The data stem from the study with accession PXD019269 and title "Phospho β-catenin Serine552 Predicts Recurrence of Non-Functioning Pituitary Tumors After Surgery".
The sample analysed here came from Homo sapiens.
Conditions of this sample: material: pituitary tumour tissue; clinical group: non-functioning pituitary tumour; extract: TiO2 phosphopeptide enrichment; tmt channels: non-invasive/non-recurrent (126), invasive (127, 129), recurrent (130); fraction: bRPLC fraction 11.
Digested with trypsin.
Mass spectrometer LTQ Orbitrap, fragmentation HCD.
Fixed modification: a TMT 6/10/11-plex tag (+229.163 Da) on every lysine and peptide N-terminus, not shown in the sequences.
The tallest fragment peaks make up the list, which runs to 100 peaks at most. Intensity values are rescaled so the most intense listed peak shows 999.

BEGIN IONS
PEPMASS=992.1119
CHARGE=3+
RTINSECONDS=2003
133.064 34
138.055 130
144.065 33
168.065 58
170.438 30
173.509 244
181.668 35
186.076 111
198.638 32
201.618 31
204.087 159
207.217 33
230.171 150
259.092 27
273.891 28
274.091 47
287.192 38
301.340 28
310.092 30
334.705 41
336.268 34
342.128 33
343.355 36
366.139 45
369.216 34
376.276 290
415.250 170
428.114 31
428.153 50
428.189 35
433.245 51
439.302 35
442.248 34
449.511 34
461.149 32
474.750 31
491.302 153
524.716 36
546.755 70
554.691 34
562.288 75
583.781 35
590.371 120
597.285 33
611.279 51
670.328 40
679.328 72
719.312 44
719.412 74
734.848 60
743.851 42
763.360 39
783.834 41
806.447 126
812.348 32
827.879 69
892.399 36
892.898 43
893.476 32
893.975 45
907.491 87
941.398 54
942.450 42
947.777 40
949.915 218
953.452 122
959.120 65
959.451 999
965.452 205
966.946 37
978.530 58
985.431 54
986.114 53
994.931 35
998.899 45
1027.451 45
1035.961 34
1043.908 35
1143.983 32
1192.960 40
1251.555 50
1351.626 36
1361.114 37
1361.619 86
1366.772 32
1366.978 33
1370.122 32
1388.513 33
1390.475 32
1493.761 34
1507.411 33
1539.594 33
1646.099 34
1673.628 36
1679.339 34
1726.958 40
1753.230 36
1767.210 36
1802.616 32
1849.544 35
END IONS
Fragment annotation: 376.276 is y1, 491.302 is y2, 590.371 is y3, 719.412 is y4, 806.447 is y5, 907.491 is y6, 978.530 is y7, 287.192 is b1, 415.250 is b2, 334.705 is b4²⁺, 546.755 is b7²⁺, 611.279 is b8²⁺, 719.312 is b10²⁺, 783.834 is b11²⁺, 812.348 is b12²⁺, 941.398 is b14²⁺, 998.899 is b15²⁺, 369.216 is b5-H3PO4²⁺, 433.245 is b6-H3PO4²⁺, 562.288 is b8-H3PO4²⁺, 670.328 is b10-H3PO4²⁺, 734.848 is b11-H3PO4²⁺, 763.360 is b12-H3PO4²⁺, 827.879 is b13-H3PO4²⁺, 892.399 is b14-H3PO4²⁺, 949.915 is b15-H3PO4²⁺, 985.431 is b16-H3PO4²⁺, 1035.961 is b17-H3PO4²⁺, 1143.983 is b19-H3PO4²⁺, 959.451 is precursor-H3PO4³⁺, 986.114 is precursor-H2O³⁺, 259.092 is int(EE), 230.171 is whole tag, 892.898 is b14-H3PO4²⁺+i
Putative peptide: GQPRS[Phospho]QEESEEGEEDATSEVDK
ID confidence: high
Precursor error: +0.3 ppm; Intensity explained: 52%; Bond coverage: 16 of 21; Protein: Secretogranin-1 (CHGB, P05060); Residues: 255-276; Species: Homo sapiens; Observed mass: 2973.314 Da